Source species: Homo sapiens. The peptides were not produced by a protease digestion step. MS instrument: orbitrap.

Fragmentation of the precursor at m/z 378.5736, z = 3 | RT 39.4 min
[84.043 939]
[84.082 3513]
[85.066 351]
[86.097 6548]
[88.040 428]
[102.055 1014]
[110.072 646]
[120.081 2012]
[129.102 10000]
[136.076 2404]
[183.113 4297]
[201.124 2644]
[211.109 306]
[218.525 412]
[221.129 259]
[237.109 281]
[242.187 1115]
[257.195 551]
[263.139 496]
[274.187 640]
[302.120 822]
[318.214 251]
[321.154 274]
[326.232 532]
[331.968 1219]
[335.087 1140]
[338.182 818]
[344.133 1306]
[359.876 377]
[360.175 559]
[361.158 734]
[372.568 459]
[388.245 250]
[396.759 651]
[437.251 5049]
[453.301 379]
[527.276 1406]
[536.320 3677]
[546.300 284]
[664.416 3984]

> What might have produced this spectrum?
EVLKKVVRY - high, 99%

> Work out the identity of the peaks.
{"84.082": "imm(K-NH3)", "86.097": "imm(L/I)", "102.055": "a1", "136.076": "imm(Y)", "201.124": "a2", "211.109": "b2-H2O", "242.187": "int(LK)", "257.195": "int(KK)", "321.154": "y2-NH3", "338.182": "y2", "372.568": "precursor-H2O+++", "388.245": "y6-NH3++", "396.759": "y6++", "437.251": "y3", "453.301": "y7++", "536.320": "y4", "664.416": "y5"}